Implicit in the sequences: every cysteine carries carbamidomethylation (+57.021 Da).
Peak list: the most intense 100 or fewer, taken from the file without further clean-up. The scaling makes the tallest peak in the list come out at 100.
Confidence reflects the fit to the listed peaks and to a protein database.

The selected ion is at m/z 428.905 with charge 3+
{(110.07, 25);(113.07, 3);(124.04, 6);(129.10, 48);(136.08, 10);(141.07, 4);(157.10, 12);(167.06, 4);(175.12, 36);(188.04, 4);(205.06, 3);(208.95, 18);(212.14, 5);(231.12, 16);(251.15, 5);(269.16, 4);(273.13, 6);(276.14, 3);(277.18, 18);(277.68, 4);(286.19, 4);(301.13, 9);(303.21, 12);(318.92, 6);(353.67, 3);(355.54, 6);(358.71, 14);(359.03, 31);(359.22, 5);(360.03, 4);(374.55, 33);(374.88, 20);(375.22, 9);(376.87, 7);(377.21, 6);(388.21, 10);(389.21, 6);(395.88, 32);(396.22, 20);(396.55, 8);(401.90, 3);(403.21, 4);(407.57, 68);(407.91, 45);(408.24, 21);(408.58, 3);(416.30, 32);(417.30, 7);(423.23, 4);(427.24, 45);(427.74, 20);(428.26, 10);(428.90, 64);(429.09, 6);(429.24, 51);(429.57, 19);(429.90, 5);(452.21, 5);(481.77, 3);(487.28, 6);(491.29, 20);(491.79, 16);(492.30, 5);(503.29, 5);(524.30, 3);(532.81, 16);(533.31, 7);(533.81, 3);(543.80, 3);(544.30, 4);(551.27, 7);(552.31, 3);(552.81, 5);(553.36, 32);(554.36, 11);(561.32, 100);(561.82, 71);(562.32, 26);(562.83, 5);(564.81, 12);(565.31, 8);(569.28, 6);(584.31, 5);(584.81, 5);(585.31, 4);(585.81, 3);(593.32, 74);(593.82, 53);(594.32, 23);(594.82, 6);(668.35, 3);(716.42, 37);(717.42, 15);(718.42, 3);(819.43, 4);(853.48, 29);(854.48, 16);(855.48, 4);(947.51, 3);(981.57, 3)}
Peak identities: y1 175.12; y2 303.21; y3 416.30; y4 553.36; y4++ 277.18; y5 716.42; y5++ 358.71; y6 853.48; y6++ 427.24; y7 981.57; y7++ 491.29; y8++ 564.81; y8+++ 376.87; y9++ 593.32; y9+++ 395.88; b2 157.10; b5 569.28; y2-NH3 286.19; y8-CH4SO++ 532.81; y9-CH4SO++ 561.32; y9-NH3++ 584.81; b5-H2O 551.27; b6-CH4SO 668.35; a2 129.10; a3 276.14; precursor-CH4SO+++ 407.57; precursor+++ 428.90; GM[Oxidation] internal 205.06; HL internal 251.15; HY-CO internal 273.13; HY internal 301.13; imm. H 110.07; imm. Y 136.08; y4++ M+1 277.68; y5++ M+1 359.22; y8+++ M+1 377.21; y9+++ M+1 396.22; y9+++ M+2 396.55; precursor-CH4SO+++ M+1 407.91; precursor-CH4SO+++ M+2 408.24; precursor-CH4SO+++ M+3 408.58; y3 M+1 417.30; y6++ M+1 427.74; precursor+++ M+1 429.24; precursor+++ M+2 429.57; precursor+++ M+3 429.90; y7++ M+1 491.79; y7++ M+2 492.30; y8-CH4SO++ M+1 533.31; y8-CH4SO++ M+2 533.81; y4 M+1 554.36; y9-CH4SO++ M+1 561.82; y9-CH4SO++ M+2 562.32; y9-CH4SO++ M+3 562.83; y8++ M+1 565.31; y9-NH3++ M+1 585.31; y9-NH3++ M+2 585.81; y9++ M+1 593.82; y9++ M+2 594.32; y9++ M+3 594.82; y5 M+1 717.42; y5 M+2 718.42; y6 M+1 854.48; y6 M+2 855.48
Potential peptides:
  VGM[Oxidation]KHYHLKR - confident
Mods: oxidation on M3 | Formula: C57H93N19O13S | Calculated monoisotopic mass: 1283.6921 Da | Matched intensity: 83% | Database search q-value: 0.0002 | Protein match: Large ribosomal subunit protein uL15 (RPL27A, P46776) | Protein positions: 56-65 | Observed mass: 1283.693 Da

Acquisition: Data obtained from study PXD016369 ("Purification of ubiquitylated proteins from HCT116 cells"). Sample organism: Homo sapiens. The sample: strain: HCT116; material: cells; health: colon carcinoma; treatment: untreated; dose: 0 M; time: 0 min; extract: di-Gly peptide enrichment of TUBE-captured ubiquitylated proteins. Digested with trypsin. Acquisition instrument: Q Exactive.